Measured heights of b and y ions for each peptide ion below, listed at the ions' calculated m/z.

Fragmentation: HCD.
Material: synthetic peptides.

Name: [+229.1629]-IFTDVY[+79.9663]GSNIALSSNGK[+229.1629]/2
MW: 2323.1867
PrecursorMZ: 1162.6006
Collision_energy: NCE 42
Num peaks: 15
343.254 72 b1
376.276 59 y1
433.297 27 y2
490.323 31 b2
547.340 14 y3
591.370 14 b3
634.372 22 y4
706.397 100 b4
721.404 32 y5
805.466 21 b5
834.488 15 y6
905.525 18 y7
1018.609 4 y8
1048.495 5 b6
1306.592 7 b9

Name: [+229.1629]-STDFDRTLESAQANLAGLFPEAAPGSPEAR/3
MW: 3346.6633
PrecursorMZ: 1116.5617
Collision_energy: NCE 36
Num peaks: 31
175.119 11 y1
246.156 12 y2
317.202 5 b1
472.251 5 y4
533.277 14 b3
541.267 5 y11(2+)
647.827 8 b9(2+)
691.344 4 b10(2+)
713.358 38 y7
726.862 4 b11(2+)
784.395 16 y8
790.891 21 b12(2+)
795.372 12 b5
826.410 20 b13(2+)
855.432 21 y9
883.431 71 b14(2+)
939.973 40 b15(2+)
975.492 36 b16(2+)
984.474 10 y10
1004.003 67 b17(2+)
1060.545 34 b18(2+)
1081.527 100 y11
1134.079 23 b19(2+)
1228.596 29 y12
1247.127 5 b21(2+)
1277.156 7 y25(2+)
1282.645 4 b22(2+)
1341.680 8 y13
1398.701 25 y14
1408.204 4 y27(2+)
1469.738 16 y15

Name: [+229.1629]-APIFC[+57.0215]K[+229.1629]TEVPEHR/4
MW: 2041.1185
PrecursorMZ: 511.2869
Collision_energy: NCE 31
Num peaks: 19
175.119 10 y1
269.640 30 y4(2+)
301.207 25 b1
312.178 21 y2
319.174 4 y5(2+)
398.260 6 b2
441.220 6 y3
511.344 66 b3
538.273 100 y4
588.354 38 b6(2+)
612.849 13 y8(2+)
637.342 20 y5
638.878 15 b7(2+)
658.413 22 b4
692.864 22 y9(2+)
703.399 58 b8(2+)
752.934 14 b9(2+)
766.384 19 y6
867.432 10 y7

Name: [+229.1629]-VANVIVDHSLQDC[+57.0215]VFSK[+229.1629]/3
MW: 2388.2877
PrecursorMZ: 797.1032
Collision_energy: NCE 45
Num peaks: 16
329.239 29 b1
376.276 22 y1
400.276 26 b2
463.308 25 y2
514.319 98 b3
539.316 6 b8(2+)
582.832 4 b9(2+)
610.376 20 y3
613.387 100 b4
709.445 8 y4
726.471 48 b5
825.540 11 b6
869.475 7 y5
940.567 45 b7
984.502 5 y6
1312.677 1 y9

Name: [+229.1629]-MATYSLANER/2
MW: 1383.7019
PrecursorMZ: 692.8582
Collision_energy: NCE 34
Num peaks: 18
175.119 100 y1
304.162 10 y2
361.211 74 b1
418.204 7 y3
432.248 44 b2
489.242 10 y4
533.295 32 b3
602.326 10 y5
689.358 22 y6
696.359 36 b4
783.391 61 b5
852.421 21 y7
896.475 32 b6
953.469 35 y8
967.512 35 b7
1024.506 68 y9
1081.555 15 b8
1210.598 27 b9

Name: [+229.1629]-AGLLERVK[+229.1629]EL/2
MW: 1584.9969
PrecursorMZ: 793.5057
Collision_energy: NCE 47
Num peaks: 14
301.207 50 b1
358.229 91 b2
435.274 7 b6(2+)
471.313 100 b3
584.397 52 b4
618.402 32 y3
713.440 53 b5
717.471 25 y4
869.541 11 b6
873.572 15 y5
968.609 10 b7
1002.615 6 y6
1115.699 4 y7
1285.804 6 y9